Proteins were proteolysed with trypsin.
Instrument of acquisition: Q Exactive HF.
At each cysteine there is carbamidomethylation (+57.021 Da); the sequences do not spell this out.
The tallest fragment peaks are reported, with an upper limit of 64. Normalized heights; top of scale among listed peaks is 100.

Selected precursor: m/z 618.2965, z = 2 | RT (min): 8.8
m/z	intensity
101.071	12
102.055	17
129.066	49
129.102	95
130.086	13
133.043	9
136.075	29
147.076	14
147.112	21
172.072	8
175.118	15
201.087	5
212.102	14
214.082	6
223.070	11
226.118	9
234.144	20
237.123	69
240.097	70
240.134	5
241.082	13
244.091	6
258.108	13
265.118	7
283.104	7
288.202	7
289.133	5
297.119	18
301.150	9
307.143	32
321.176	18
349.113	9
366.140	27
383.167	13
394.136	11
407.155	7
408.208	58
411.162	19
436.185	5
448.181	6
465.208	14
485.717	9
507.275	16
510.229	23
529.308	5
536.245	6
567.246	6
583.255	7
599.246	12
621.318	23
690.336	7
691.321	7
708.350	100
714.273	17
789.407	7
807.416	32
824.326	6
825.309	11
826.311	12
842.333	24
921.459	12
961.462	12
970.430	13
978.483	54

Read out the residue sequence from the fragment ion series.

Precursor record: m/z 618.2965 | charge 2+ | neutral mass 1234.578 Da.

Stepping through the y ions from the C-terminus, beginning from water plus a proton (19.018):
y1 147.112: +128.094 = K
y2 234.144: +87.032 = S
y3 321.176: +87.032 = S
y4 408.208: +87.032 = S
y5 507.275: +99.067 = V
y6 621.318: +114.043 = N
y7 708.350: +87.032 = S
y8 807.416: +99.066 = V
y9 921.459: +114.043 = N
y10 978.483: +57.024 = G
From: last y ion; to: whole peptide (MH+); difference: 257.10 = a gap, perhaps A + W, or C(+57.02) + P, or E + Q

Combined: (257.10 Da)GNVSNVSSSK. These steps give only the mass of each gap.

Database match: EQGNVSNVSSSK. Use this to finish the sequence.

Gap 257.10 -> EQ (257.101)
Calculated mass 1234.579 Da; observed 1234.578 Da.

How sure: high, 99%
Assigned peaks: y1 147.112 | y2 234.144 | y3 321.176 | y4 408.208 | y5 507.275 | y6 621.318 | y7 708.350 | y8 807.416 | y9 921.459 | y10 978.483 | b2 258.108 | y1-18 129.102 | y1-17 130.086 | y7-18 690.336 | y7-17 691.321 | y8-18 789.407 | y10-17 961.462 | b2-18 240.097 | b2-17 241.082 | b3-18 297.119 | b4-18 411.162 | b5-18 510.229 | a1 102.055 | int GN 172.072 | int NVS 301.150 | imm. Q 101.071